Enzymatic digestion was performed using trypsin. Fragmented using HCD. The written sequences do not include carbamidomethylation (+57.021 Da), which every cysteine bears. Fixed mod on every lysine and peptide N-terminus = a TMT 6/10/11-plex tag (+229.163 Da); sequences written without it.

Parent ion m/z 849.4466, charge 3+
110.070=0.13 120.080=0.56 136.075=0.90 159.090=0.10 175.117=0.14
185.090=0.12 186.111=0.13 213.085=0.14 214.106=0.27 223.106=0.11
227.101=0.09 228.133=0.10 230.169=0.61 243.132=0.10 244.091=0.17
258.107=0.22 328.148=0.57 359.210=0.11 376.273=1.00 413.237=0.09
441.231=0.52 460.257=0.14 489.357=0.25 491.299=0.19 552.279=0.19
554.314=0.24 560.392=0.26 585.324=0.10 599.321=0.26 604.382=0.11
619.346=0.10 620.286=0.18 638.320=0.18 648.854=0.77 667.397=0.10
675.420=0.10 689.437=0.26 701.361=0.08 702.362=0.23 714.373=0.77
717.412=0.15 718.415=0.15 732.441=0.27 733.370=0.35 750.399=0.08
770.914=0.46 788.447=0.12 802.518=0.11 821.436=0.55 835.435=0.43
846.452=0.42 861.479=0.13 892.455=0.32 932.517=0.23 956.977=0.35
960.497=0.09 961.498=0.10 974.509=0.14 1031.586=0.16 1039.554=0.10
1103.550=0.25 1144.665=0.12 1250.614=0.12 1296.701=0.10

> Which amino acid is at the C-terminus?
K, that is, lysine.

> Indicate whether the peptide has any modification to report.
Yes. The peptide carries the following: oxidation on M2.

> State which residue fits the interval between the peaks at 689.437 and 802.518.
Spacing 113.081 -> leucine or isoleucine (L/I), residue mass 113.084.

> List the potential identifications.
- QM[+15.9949]DLLQEFYETTLEALK: very high, 99%

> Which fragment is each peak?
376.273 (y1+), 489.357 (y2+), 560.392 (y3+), 689.437 (y4+), 802.518 (y5+), 620.286 (b3+), 733.370 (b4+), 846.452 (b5+), 974.509 (b6+), 1103.550 (b7+), 1250.614 (b8+), 1039.554 (b7-CH4SO+), 120.080 (F immonium), 136.075 (Y immonium), 230.169 (whole tag)

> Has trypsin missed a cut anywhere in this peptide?
The peptide contains none.

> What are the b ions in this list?
b3, b4, b5, b6, b7 and b8.

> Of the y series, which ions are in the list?
y1, y2, y3, y4 and y5.

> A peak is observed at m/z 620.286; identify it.
Ion: b3+. m/z: 620.286. Corresponds to the first 3 residues (QMD), charge 1+.